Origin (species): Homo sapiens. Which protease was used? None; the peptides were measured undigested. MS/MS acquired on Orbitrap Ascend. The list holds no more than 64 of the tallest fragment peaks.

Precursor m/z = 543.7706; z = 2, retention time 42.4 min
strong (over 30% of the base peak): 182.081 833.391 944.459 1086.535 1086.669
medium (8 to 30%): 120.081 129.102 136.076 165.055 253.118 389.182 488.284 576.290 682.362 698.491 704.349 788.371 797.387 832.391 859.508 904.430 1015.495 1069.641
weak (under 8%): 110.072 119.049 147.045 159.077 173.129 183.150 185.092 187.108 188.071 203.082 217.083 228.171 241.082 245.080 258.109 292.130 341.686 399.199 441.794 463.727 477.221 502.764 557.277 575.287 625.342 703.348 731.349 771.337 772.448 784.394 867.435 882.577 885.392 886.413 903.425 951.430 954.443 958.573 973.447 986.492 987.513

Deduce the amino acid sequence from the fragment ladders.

Precursor: m/z 543.7706; charge: 2+; neutral mass: 1085.527 Da.

With water plus a proton (19.018) as the starting point, the y ladder from the C-terminus reads:
y? 488.284: +469.266 = a gap (residues unknown)
y? 625.342: +137.058 = H
y? 682.362: +57.020 = G
y? 797.387: +115.025 = D
y? 944.459: +147.072 = F
y? 1015.495: +71.036 = A
Step from the final y ion to the whole peptide (MH+): 71.04 = A

So far the sequence reads AAFDGH<gap 469.266>, with masses in place of the unread parts.

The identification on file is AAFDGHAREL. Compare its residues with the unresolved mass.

469.266 = AREL (calculated 469.265)
Calculated mass 1085.525 Da; observed 1085.527 Da.

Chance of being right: 99%
Peak assignments:
1086.535 parent
944.459 y8
682.362 y6
1015.495 y9
797.387 y7
120.081 imm(F)
488.284 y4
463.727 y8-H2O^2
341.686 y6^2
399.199 y7^2
110.072 imm(H)
625.342 y5
Probably co-isolated: KEMSVQEAY (2+), giving y1 182.081, y2 253.118, b5 575.287, b6 703.348, b7 832.391, b8 903.425